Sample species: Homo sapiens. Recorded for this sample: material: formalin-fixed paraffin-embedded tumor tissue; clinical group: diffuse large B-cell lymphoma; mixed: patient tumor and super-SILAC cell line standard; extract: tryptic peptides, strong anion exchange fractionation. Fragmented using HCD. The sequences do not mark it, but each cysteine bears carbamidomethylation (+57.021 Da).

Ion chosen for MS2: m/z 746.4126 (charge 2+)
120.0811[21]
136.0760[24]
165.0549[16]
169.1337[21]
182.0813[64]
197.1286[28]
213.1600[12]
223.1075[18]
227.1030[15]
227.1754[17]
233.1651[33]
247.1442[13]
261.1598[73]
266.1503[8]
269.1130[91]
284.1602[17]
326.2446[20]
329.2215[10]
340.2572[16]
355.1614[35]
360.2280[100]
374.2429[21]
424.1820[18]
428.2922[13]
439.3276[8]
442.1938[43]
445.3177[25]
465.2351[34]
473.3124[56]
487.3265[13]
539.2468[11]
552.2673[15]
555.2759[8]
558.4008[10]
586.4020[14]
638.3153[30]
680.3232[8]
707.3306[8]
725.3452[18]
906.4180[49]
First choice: LFVLLPEQSPVSY
Conf.: 0.99
Other possibilities: none found
Calculated monoisotopic mass: 1490.8021 Da; Explained intensity: 84%; From protein: Ubiquitin carboxyl-terminal hydrolase 47 (USP47, Q96K76); Protein positions: 824-836; Protein's organism: Homo sapiens; Precursor neutral mass: 1490.811 Da; Residues whose order the peaks leave open: L1-F2, P6-E7, P10-V11
Peak assignments:
120.0811[21] immonium F
136.0760[24] immonium Y
165.0549[16] ?
169.1337[21] internal PV-CO
182.0813[64] y1+
197.1286[28] internal PV
213.1600[12] internal VL
223.1075[18] ?
227.1030[15] internal PE
227.1754[17] internal LL
233.1651[33] a2+
247.1442[13] internal FV
261.1598[73] b2+
266.1503[8] internal SPV-H2O
269.1130[91] y2+
284.1602[17] internal SPV
326.2446[20] internal VLL
329.2215[10] ?
340.2572[16] ?
355.1614[35] internal PEQ
360.2280[100] b3+
374.2429[21] ?
424.1820[18] ?
428.2922[13] ?
439.3276[8] ?
442.1938[43] internal PEQS
445.3177[25] a4+
465.2351[34] y4+
473.3124[56] b4+
487.3265[13] ?
539.2468[11] internal PEQSP
552.2673[15] y5+
555.2759[8] ?
558.4008[10] a5+
586.4020[14] b5+
638.3153[30] internal PEQSPV
680.3232[8] y6+
707.3306[8] ?
725.3452[18] ?
906.4180[49] y8+